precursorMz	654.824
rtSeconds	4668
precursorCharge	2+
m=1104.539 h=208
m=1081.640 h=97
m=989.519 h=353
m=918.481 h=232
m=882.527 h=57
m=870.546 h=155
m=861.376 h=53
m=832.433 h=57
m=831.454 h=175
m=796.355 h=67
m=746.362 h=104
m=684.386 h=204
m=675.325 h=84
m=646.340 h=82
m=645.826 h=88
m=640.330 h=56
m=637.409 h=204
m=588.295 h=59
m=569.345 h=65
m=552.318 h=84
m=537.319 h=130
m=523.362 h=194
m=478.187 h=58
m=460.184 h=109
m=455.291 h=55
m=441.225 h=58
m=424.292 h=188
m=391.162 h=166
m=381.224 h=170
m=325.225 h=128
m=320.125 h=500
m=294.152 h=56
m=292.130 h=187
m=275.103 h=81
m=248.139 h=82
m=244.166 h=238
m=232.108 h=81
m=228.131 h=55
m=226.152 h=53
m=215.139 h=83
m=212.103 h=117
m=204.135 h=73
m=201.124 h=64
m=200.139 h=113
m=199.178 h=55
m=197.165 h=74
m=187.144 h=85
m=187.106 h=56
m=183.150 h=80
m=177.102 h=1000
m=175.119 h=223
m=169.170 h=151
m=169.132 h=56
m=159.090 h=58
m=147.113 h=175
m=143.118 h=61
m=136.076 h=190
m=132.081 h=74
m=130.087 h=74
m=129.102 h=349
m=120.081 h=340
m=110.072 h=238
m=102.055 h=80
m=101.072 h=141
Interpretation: [Carbamidomethyl]-FDASFFGVHPK (fairly high, 85%); other (very low, 15%)
Mods: carbamidomethylation on the N-terminus
Elemental formula: C63H85N15O16
Calculated monoisotopic mass: 1307.6299 Da
Explained intensity: 56%
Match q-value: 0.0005
Taxon: Homo sapiens
Residues whose order the peaks leave open: G7-V8
Fragment matches: {"110.072": "H immonium", "120.081": "F immonium", "129.102": "y(1)-H2O", "130.087": "y(1)-NH3", "147.113": "y(1)", "177.102": "a(1)", "244.166": "y(2)", "292.130": "a(2)", "320.125": "b(2)", "381.224": "y(3)", "391.162": "b(3)", "441.225": "int FGVH", "460.184": "b(4)-H2O", "478.187": "b(4)", "537.319": "y(5)", "645.826": "p-H2O 2+", "684.386": "y(6)", "831.454": "y(7)", "918.481": "y(8)", "989.519": "y(9)", "1104.539": "y(10)"}

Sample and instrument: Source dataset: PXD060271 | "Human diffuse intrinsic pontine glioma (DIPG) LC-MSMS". The sample comes from Homo sapiens. Proteins were cut into peptides with trypsin. Spectra from Q Exactive HF, fragmentation method HCD.